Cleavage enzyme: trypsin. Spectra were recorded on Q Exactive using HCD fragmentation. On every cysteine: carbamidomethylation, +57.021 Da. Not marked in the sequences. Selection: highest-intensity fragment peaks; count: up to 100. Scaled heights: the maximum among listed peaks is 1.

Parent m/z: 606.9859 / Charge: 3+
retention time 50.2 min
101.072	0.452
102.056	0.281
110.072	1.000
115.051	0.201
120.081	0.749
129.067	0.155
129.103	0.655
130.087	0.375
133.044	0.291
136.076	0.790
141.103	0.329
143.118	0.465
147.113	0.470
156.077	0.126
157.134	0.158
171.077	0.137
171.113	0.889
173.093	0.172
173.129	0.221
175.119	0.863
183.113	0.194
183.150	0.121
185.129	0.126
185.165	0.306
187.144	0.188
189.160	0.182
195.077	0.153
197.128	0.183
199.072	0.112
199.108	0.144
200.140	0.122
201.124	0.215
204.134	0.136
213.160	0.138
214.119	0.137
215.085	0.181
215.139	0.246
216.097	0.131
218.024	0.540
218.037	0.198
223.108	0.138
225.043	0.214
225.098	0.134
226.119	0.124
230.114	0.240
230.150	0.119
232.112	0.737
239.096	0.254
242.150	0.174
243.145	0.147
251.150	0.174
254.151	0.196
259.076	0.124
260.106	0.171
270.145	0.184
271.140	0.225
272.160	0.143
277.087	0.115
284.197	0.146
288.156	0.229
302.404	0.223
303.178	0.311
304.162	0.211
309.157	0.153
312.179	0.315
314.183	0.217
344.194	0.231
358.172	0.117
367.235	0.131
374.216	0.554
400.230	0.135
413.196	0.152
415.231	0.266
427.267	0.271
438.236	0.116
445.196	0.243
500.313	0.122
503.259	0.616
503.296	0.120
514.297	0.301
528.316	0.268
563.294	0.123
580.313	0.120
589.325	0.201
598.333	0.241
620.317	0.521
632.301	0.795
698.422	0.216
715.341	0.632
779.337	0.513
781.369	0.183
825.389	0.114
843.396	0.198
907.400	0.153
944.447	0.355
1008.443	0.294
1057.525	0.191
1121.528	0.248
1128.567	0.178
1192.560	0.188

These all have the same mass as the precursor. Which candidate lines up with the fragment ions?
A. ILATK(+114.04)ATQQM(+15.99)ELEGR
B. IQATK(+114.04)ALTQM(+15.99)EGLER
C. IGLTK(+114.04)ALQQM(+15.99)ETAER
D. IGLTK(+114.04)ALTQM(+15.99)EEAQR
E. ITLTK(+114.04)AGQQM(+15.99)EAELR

Answer: D, IGLTK(+114.04)ALTQM(+15.99)EEAQR. Matched b and y fragment ions: 1 for A, 3 for B, 8 for C, 13 for D and 3 for E.

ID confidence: very strong, 99%
Ion assignments: immonium Q at 101.072; immonium E at 102.056; a2+ at 143.118; b2+ at 171.113; y1+ at 175.119; int(GLT-H2O) at 254.151; int(GLT) at 272.160; b3+ at 284.197; y2+ at 303.178; b4-H2O+ at 367.235; y3+ at 374.216; int(TK(+114.04)A) at 415.231; int(K(+114.04)AL) at 427.267; y7-H2O++ at 445.196; y4+ at 503.259; int(GLTK(+114.04)) at 514.297; int(LTK(+114.04)A) at 528.316; y5+ at 632.301; b6+ at 698.422; y6-CH4SO+ at 715.341; y6+ at 779.337; y7-CH4SO+ at 843.396; y7+ at 907.400; y8-CH4SO+ at 944.447; y8+ at 1008.443; y9-CH4SO+ at 1057.525; y9+ at 1121.528; y10-CH4SO+ at 1128.567; y10+ at 1192.560